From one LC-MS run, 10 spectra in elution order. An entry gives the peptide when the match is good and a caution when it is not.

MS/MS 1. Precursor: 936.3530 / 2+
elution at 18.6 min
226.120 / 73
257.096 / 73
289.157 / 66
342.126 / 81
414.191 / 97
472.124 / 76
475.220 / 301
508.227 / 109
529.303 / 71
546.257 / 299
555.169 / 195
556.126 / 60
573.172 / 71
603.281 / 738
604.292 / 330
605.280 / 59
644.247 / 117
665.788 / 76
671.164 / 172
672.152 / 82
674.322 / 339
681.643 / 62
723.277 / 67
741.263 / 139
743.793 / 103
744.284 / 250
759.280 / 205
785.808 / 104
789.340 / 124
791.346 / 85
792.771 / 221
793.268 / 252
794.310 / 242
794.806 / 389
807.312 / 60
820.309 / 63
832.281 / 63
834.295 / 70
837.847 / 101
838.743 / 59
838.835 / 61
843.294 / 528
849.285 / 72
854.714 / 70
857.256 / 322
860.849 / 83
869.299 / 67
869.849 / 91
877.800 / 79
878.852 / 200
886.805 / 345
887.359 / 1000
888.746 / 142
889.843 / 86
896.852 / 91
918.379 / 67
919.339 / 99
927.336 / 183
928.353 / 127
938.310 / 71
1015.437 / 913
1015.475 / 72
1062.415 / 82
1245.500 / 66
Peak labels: y2 +NR (289.157); y4 +GE (475.220); y5 +A (546.257); y6 +G (603.281); y7 +A (674.322); y8 +D (789.340); y9 +E (918.379); y10 +P (1015.437); y10++ (508.227); y12 +DD (1245.500); y15++ +N(deam)GS(ph) (792.771); y16++ +T (843.294); y17++ +S (886.805); b8 (857.256); y15-H3PO4++ (743.793); y16-H3PO4++ (794.310); y16-H2O++ (834.295); y17-H2O++ (877.800); b7-H3PO4 (644.247); b8-H3PO4 (759.280); precursor-H3PO4++ (887.359); precursor-H2O++ (927.336); internal-DPE (342.126); y15++ iso1 (793.268); y16-H3PO4++ iso1 (794.806)
Assignment: VSTN(deam)GS(ph)DDPEDAGAGENR (confidence 90%)
Bonds covered: 12 of 17
Order taken from the database: N4-S6, G15-E16, N17-R18

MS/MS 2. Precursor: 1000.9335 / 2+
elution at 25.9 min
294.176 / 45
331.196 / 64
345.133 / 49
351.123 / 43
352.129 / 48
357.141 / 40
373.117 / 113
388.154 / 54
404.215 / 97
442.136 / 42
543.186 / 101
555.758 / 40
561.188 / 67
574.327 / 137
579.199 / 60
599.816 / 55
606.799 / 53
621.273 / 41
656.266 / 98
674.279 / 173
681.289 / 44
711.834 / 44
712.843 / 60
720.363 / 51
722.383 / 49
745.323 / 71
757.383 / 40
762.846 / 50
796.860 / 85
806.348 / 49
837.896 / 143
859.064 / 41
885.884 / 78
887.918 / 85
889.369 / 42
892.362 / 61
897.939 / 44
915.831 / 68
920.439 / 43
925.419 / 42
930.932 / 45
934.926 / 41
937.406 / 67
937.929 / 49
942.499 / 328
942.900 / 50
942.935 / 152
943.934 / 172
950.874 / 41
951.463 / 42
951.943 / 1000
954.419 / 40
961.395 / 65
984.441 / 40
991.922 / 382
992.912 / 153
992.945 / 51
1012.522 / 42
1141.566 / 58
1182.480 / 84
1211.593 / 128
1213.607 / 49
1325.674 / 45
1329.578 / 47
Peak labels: y3 +QEK (404.215); y5 +GL (574.327); y8 +PRN(deam) (942.499); y12++ (711.834); y15++ +C(cam)ST (885.884); b5 (579.199); b8 +LAE (892.362); y11-H3PO4 (1211.593); y14-H2O++ (796.860); b3-H2O (373.117); b5-H2O (561.188); b6-H2O (674.279); b7-H2O (745.323); b9-H3PO4 (961.395); b12-H3PO4 (1329.578); precursor-H3PO4++ (951.943); precursor-H2O++ (991.922)
Assignment: ETC(cam)STLAES(ph)PRN(deam)GLQEK (confidence 75%)

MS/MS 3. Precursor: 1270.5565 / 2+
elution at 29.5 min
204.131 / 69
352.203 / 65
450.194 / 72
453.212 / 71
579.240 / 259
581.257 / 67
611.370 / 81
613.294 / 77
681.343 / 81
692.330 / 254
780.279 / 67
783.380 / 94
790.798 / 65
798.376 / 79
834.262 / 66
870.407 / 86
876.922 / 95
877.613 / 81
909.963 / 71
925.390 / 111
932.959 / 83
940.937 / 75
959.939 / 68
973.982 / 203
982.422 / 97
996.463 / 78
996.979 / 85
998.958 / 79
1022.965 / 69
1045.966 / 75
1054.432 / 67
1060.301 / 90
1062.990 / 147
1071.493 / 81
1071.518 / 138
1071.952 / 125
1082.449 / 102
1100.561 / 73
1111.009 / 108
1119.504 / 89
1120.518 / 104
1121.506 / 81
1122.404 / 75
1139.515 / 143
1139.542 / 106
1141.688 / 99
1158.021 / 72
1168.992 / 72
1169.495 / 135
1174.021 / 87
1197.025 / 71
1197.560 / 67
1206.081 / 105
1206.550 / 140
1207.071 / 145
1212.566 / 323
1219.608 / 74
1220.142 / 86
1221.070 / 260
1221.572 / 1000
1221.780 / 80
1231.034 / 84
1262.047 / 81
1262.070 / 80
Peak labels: y2 +GK (204.131); y4 +MD (450.194); y5 +E (579.240); y6 +I (692.330); y19++ (1119.504); b6 (681.343); b9 +EGD (982.422); b19++ (1111.009); b21++ +DG (1197.025); y11-H3PO4 (1206.550); y18-NH3++ (1054.432); b10-H2O (1120.518); b10-NH3 (1121.506); b18-H3PO4++ (996.463); precursor-H3PO4++ (1221.070); precursor-H3PO4++ iso1 (1221.572)
Assignment: GMIIEHEGDRPSS(ph)KTEIEMDGK selected as M+1 (confidence 35%); else GMIIEHEGDRPS(ph)SKTEIEMDGK selected as M+1 (confidence 30%); else GMIIEHEGDRPSSKT(ph)EIEMDGK selected as M+1 (confidence 20%)
Too few site-determining ions to place the modification firmly.

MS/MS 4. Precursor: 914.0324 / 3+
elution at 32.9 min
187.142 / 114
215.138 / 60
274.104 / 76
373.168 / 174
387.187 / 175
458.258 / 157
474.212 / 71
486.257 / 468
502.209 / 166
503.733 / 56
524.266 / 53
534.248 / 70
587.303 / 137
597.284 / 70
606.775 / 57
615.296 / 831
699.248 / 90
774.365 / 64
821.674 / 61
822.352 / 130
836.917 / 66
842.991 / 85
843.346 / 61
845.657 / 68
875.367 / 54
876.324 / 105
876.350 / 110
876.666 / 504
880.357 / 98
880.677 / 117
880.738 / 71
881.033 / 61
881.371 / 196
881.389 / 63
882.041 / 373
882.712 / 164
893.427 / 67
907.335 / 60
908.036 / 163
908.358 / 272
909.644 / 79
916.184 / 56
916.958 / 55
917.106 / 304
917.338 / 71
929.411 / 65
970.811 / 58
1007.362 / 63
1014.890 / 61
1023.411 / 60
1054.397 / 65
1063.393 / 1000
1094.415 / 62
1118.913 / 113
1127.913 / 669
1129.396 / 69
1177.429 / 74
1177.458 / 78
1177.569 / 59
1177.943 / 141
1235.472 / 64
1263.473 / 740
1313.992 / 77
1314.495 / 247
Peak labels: y4 (534.248); y17++ (1063.393); y18++ +E (1127.913); y19++ +V (1177.458); y21++ +GD (1263.473); y22++ +T (1313.992); b2 +IT (215.138); b4 +GD (387.187); b5 +V (486.257); b6 +E (615.296); y17-H2O++ (1054.397); y18-H2O++ (1118.913); b6-H2O (597.284); a2 (187.142); a5 (458.258); a6 (587.303); precursor-H3PO4+++ (881.371); precursor-H2O+++ (908.036); precursor-NH3+++ (908.358); internal-TGD (274.104); internal-TGDV (373.168)
Assignment: ITGDVEPTDAESEWHS(ph)ENEEEEK (confidence 70%); else ITGDVEPTDAES(ph)EWHSENEEEEK (confidence 10%)
Too few site-determining ions to place the modification firmly.

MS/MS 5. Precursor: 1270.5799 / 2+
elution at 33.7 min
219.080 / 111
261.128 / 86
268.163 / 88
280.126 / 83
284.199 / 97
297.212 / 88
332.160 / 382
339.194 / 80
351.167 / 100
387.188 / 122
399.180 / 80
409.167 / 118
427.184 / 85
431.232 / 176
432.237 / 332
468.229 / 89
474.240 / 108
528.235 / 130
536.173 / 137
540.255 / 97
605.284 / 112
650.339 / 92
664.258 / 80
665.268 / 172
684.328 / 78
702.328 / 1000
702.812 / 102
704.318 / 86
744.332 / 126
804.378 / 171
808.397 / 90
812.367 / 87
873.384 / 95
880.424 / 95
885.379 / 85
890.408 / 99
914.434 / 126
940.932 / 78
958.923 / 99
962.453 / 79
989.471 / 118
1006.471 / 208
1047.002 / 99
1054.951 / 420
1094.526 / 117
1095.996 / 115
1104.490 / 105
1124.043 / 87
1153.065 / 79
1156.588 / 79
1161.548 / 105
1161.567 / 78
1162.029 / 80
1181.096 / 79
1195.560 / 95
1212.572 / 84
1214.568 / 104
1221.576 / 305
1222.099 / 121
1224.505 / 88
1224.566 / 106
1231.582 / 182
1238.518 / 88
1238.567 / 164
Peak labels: y5 (605.284); y6 +P (702.328); y8 +ST (890.408); y9 +V (989.471); y19++ (1054.951); y20++ +V (1104.490); b2 +AM(ox) (219.080); b3 +I (332.160); b4 +V (431.232); b11 (1195.560); y3-H2O (387.188); y8-NH3 (873.384); y20-NH3++ (1095.996); b3-CH4SO (268.163); b7-H2O (684.328); b13-NH3++ (702.812); b18-H2O++ (958.923); internal-PAEE (427.184)
Assignment: AM(ox)IVPSSPSKT(ph)PEEVSTPAEEEK selected as M+1 (confidence 45%); else AM(ox)IVPSS(ph)PSKTPEEVSTPAEEEK selected as M+1 (confidence 20%); else AM(ox)IVPS(ph)SPSKTPEEVSTPAEEEK selected as M+1 (confidence 5%); else AM(ox)IVPSSPS(ph)KTPEEVSTPAEEEK selected as M+1 (confidence 5%)
Too few site-determining ions to place the modification firmly.

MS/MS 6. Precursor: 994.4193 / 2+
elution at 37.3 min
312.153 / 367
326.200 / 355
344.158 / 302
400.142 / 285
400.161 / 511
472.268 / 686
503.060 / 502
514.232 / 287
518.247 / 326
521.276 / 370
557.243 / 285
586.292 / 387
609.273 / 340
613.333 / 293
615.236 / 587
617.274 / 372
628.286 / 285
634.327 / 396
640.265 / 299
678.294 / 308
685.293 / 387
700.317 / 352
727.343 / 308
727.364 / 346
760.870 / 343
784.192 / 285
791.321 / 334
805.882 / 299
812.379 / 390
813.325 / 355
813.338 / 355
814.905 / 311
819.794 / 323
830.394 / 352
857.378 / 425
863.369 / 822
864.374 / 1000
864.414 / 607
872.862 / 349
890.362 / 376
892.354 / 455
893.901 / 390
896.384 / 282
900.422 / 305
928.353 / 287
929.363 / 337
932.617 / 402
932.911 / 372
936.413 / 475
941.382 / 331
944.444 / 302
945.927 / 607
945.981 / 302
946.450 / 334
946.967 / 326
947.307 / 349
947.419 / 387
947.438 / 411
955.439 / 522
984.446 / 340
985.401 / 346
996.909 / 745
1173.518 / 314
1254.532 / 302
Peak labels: y4 (472.268); y7 +SSS(ph) (813.338); y8 +D (928.353); y17++ (863.369); b3 +MMH (400.142); b6 +GGT (615.236); b9 +GFA (890.362); y8-H3PO4 (830.394); y13-H2O++ (678.294); b10-H2O (929.363); precursor-H2O++ (985.401)
Assignment: MMHGGTGFAGIDSSS(ph)PEVK (confidence 70%)

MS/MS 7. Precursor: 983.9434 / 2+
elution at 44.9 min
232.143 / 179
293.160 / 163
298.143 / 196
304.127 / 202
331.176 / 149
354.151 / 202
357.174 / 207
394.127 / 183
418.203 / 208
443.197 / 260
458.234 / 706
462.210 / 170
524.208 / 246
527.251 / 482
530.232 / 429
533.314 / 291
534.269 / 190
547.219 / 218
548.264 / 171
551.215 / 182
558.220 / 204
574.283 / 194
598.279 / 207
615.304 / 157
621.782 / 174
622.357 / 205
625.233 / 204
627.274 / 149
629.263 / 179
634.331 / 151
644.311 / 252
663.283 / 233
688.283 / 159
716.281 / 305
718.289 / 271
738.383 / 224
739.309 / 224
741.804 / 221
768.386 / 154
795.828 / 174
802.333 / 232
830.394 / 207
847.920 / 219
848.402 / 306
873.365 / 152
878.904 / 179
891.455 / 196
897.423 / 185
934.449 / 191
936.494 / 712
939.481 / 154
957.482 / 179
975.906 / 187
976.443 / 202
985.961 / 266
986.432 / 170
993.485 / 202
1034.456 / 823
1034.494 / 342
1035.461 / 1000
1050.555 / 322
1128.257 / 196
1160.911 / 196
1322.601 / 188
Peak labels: y2 +GR (232.143); y4 +PE (458.234); y5 +S(ph) (625.233); y9 (1034.456); y10++ +I (574.283); y5-H3PO4 (527.251); y7-H3PO4 (768.386); y9-H3PO4 (936.494); b6-NH3 (629.263); b7-NH3 (716.281); b8-H2O (802.333); y9 iso1 (1035.461)
Assignment: ASNPEFSSIPAQIS(ph)PEGR (confidence 75%)

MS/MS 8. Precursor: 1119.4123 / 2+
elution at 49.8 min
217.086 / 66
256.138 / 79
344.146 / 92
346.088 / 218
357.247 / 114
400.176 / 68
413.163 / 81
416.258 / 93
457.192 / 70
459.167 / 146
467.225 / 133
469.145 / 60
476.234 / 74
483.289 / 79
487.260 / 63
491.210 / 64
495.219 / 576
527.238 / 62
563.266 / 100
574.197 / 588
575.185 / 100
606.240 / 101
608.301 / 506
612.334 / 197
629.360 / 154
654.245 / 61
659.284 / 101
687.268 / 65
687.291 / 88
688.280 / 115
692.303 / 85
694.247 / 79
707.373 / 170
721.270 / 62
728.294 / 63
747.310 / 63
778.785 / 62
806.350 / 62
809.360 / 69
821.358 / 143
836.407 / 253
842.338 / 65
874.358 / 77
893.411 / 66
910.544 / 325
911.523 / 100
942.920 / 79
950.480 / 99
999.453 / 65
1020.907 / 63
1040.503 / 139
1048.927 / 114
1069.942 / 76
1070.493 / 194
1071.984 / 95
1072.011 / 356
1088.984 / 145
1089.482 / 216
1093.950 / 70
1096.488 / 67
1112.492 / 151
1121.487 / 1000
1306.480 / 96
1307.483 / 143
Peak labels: y4 (476.234); y5 +S (563.266); y6 +E (692.303); y7 +E (821.358); b3 +DDD (346.088); b4 +I (459.167); b5 +D (574.197); b6 +L (687.291); y12-H3PO4 (1306.480); a6 (659.284); y12-H3PO4 iso1 (1307.483)
Assignment: DDDIDLFGS(ph)DDEEESEEAK (confidence 99%)
Bonds covered: 8 of 18
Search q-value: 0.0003
Order taken from the database: F7-E12, E16-K19

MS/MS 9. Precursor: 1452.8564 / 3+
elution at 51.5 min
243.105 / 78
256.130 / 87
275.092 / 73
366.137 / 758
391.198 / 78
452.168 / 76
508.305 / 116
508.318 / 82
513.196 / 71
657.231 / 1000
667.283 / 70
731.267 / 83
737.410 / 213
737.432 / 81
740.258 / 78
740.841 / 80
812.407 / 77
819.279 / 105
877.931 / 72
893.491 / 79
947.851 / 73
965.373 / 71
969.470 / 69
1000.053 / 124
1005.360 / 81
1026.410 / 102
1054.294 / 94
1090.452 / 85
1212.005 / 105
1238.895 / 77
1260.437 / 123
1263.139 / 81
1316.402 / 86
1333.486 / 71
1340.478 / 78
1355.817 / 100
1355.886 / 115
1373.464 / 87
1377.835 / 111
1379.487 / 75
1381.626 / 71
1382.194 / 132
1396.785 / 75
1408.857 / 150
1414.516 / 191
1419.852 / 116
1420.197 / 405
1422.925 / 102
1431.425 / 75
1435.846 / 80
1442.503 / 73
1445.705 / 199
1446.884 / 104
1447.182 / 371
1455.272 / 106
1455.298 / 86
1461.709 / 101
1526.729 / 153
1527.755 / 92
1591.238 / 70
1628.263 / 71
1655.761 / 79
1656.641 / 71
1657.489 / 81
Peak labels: y4 (508.318); y7 +SAA (737.410); y9 +GV (893.491); y13 (1381.626); b2 +QN (243.105); b16++ (947.851); b17++ +D (1005.360); b4-NH3 (452.168); precursor-H3PO4+++ (1420.197); precursor-NH3+++ (1447.182)
Assignment: QNPEQS(ph)ADEDAEKNEEDSEGS(ph)S(ph)DEDEDEDGVSAATFLK (confidence 20%); else QNPEQS(ph)ADEDAEKNEEDS(ph)EGSS(ph)DEDEDEDGVSAATFLK (confidence 15%); else QNPEQS(ph)ADEDAEKNEEDS(ph)EGS(ph)SDEDEDEDGVSAATFLK (confidence 15%)
Too few site-determining ions to place the modification firmly.

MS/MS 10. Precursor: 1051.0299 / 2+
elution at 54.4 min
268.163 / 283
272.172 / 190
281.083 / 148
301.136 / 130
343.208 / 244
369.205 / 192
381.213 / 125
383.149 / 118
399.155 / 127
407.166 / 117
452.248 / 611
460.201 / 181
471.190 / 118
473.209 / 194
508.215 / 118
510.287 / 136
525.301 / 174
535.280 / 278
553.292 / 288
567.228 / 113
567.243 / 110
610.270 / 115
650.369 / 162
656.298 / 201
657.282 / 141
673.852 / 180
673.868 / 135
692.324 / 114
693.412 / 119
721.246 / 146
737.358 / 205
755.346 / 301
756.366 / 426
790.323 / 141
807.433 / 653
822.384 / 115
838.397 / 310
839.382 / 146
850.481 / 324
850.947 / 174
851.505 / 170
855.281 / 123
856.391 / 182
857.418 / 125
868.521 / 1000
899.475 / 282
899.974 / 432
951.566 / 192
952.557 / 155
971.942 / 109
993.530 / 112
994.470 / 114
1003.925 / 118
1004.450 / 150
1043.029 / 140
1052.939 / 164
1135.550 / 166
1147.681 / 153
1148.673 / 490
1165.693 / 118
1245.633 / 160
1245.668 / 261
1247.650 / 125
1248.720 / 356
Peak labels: y2 +PR (272.172); y3 +A (343.208); y8 (868.521); y11 +PVT(ph) (1245.668); y12++ +T (673.852); y15++ +PAV (807.433); y16++ +S (850.947); y17++ +P (899.475); b7 (656.298); b8 +V (755.346); b9 +T (856.391); y8-NH3 (851.505); y9-H3PO4 (951.566); y11-H3PO4 (1147.681); y12-H3PO4 (1248.720); y17-H3PO4++ (850.481); b4-H2O (383.149); b6-H2O (567.243); b8-H2O (737.358); b9-H2O (838.397); b12-H3PO4 (1135.550); internal-PAV (268.163); internal-PSPAV (452.248); internal-PSPAVT (553.292); y17++ iso1 (899.974)
Assignment: SSEPSPAVTPVT(ph)PTTLIAPR (confidence 95%)
Bonds covered: 9 of 19
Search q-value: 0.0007
Order taken from the database: S1-E3, P6-A7, P10-T12, P13-I17, P19-R20

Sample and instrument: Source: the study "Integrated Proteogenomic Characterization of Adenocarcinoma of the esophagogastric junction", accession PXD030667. This one is from Homo sapiens. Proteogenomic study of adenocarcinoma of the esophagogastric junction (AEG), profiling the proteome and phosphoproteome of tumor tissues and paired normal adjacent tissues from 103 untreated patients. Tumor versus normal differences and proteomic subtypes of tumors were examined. The peptides result from digestion with trypsin. Measured on autoflex.